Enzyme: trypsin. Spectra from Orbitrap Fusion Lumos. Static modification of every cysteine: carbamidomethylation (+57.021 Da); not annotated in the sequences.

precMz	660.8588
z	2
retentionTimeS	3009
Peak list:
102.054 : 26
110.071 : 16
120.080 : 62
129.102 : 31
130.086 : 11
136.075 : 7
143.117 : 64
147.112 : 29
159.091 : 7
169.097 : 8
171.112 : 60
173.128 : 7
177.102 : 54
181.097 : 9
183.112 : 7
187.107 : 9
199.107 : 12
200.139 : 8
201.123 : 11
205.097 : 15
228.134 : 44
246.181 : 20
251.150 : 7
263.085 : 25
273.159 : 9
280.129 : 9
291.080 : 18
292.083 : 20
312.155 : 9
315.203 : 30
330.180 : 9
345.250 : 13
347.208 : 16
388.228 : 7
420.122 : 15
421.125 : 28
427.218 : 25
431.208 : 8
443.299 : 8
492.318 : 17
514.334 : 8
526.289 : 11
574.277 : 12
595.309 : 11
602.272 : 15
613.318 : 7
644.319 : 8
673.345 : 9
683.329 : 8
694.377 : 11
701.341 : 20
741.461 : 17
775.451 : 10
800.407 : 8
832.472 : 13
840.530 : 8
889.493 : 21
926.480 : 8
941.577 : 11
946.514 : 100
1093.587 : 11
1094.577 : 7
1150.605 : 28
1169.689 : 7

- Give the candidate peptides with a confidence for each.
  {"GLGFGGGPWFVVK": 0.99}

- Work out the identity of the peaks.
  147.112 y1, 246.181 y2, 345.250 y3, 492.318 y4, 775.451 y6, 388.228 y6²⁺, 832.472 y7, 889.493 y8, 946.514 y9, 1093.587 y10, 1150.605 y11, 171.112 b2, 228.134 b3, 129.102 y1-H2O, 130.086 y1-NH3, 143.117 a2, 200.139 a3, 177.102 internal GF-CO, 205.097 internal GF, 431.208 internal PWF, 120.080 immonium F, 159.091 immonium W

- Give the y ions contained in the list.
  y1, y2, y3, y4, y6, y7, y8, y9, y10 and y11.

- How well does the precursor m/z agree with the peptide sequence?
  The error is +0.3 ppm relative to the theoretical m/z of 660.8586.